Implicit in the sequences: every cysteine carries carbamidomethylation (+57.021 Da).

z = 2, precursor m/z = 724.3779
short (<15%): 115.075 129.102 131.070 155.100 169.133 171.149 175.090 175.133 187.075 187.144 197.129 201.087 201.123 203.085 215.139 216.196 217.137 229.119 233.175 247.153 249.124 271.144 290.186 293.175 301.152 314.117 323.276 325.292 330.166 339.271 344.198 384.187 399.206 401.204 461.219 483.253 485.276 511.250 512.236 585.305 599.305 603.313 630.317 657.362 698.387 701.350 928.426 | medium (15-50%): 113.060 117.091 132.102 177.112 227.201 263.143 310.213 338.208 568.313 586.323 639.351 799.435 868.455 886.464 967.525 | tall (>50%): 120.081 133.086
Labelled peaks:
m/z 132.102: y1
m/z 263.143: y2
m/z 338.208: b3
m/z 485.276: b4
m/z 586.323: b5
m/z 657.362: b6
m/z 886.464: b8
m/z 568.313: b5-H2O
m/z 639.351: b6-H2O
m/z 868.455: b8-H2O
m/z 967.525: b9-H2O
m/z 197.129: a2
m/z 310.213: a3
m/z 301.152: int TAQ
m/z 330.166: int TVE
m/z 401.204: int TVEA
m/z 120.081: imm(F)
Assignment: (-17.03)-QLIFTAQTVEAMI [99%]
Chemical formula: C66H106N14O20S; Explained intensity: 39%; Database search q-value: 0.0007; Precursor neutral mass: 1446.741 Da

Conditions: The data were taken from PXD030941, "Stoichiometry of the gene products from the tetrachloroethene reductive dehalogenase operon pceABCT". The digest was prepared with trypsin. Mass spectrometer: Orbitrap Exploris 480.